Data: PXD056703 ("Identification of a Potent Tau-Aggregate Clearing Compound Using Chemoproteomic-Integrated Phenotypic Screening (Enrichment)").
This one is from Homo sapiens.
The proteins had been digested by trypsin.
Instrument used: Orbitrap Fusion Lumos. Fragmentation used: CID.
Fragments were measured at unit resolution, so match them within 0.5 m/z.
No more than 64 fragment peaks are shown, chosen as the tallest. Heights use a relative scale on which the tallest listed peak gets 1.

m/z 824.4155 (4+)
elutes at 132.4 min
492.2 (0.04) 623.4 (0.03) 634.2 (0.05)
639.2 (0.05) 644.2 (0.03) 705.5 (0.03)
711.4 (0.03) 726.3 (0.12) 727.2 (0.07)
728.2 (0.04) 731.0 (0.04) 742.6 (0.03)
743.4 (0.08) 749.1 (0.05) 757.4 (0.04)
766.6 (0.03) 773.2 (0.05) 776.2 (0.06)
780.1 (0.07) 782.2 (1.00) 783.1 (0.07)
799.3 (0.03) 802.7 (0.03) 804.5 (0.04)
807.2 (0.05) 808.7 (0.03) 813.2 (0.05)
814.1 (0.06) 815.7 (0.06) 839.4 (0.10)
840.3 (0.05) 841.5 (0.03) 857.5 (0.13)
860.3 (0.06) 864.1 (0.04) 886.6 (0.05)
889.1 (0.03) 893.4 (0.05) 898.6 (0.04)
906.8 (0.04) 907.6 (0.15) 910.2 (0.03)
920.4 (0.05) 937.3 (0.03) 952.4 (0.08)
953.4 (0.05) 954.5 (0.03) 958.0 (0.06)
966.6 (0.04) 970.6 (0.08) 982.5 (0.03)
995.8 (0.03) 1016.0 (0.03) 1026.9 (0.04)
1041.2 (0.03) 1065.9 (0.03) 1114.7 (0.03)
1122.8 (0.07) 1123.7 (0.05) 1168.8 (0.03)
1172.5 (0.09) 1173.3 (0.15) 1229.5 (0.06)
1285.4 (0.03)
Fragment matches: 492.2 is y4+, 639.2 is y5+ +M(ox), 726.3 is y6+ +S, 839.4 is y7+ +L, 952.4 is y8+ +I, 920.4 is b6+, 857.5 is b13++, 1172.5 is b19++, 782.2 is y14-H2O++ or b19+++, 727.2 is y6+ isotope, 840.3 is y7+ isotope, 953.4 is y8+ isotope
Rank 1: (tmt)-VLYDAEISQIHQSVTDTNVILSM(ox)DN(deam)SR (0.95)
PTMs: a TMT 6/10/11-plex tag on the N-terminus, oxidation on M23 and deamidation on N25
Calculated mass: 3293.6288 Da
Mass error: +1.2 ppm
Explained intensity: 43%
Bond coverage: 7 of 26
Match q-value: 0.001
Species: Homo sapiens
Observed mass: 3293.633 Da